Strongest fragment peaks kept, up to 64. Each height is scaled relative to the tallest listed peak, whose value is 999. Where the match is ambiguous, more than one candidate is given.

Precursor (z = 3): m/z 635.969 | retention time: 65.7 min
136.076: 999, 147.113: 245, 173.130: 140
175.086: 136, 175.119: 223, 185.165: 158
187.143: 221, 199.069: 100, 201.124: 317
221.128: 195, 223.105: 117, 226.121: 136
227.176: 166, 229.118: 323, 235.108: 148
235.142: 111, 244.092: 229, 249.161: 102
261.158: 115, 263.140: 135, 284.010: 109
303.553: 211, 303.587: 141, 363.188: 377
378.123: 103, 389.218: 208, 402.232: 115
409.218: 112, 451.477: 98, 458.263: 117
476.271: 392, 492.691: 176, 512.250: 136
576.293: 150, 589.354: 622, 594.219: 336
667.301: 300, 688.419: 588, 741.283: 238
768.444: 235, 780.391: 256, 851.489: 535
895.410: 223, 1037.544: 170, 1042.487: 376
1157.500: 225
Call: GQKC(triox)EFQDAYVLLSEK
How sure: 0.80
Not ruled out: another sequence or form, 0.20
Precursor neutral mass: 1904.885 Da
What each peak is:
136.076: 999 <immonium Y>, 147.113: 245 <y1>, 173.130: 140 <internal-LS-CO>
175.086: 136 <unassigned>, 175.119: 223 <unassigned>, 185.165: 158 <unassigned>
187.143: 221 <unassigned>, 199.069: 100 <unassigned>, 201.124: 317 <internal-LS>
221.128: 195 <unassigned>, 223.105: 117 <unassigned>, 226.121: 136 <unassigned>
227.176: 166 <internal-LL>, 229.118: 323 <unassigned>, 235.108: 148 <internal-AY>
235.142: 111 <internal-YV-CO>, 244.092: 229 <internal-QD>, 249.161: 102 <unassigned>
261.158: 115 <unassigned>, 263.140: 135 <internal-YV>, 284.010: 109 <unassigned>
303.553: 211 <unassigned>, 303.587: 141 <unassigned>, 363.188: 377 <y3>
378.123: 103 <unassigned>, 389.218: 208 <unassigned>, 402.232: 115 <unassigned>
409.218: 112 <unassigned>, 451.477: 98 <unassigned>, 458.263: 117 <y4-H2O>
476.271: 392 <y4>, 492.691: 176 <b8^2>, 512.250: 136 <unassigned>
576.293: 150 <unassigned>, 589.354: 622 <y5>, 594.219: 336 <b5>
667.301: 300 <unassigned>, 688.419: 588 <y6>, 741.283: 238 <b6>
768.444: 235 <unassigned>, 780.391: 256 <unassigned>, 851.489: 535 <y7>
895.410: 223 <unassigned>, 1037.544: 170 <y9>, 1042.487: 376 <unassigned>
1157.500: 225 <unassigned>

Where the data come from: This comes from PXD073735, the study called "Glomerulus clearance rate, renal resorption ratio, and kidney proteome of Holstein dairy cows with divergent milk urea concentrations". Sample species: Bos taurus. The sample: strain: German Holstein; material: kidney cortex and medulla; medium: total mixed ration, 15% crude protein. enzyme=trypsin. Instrument | Q Exactive HF.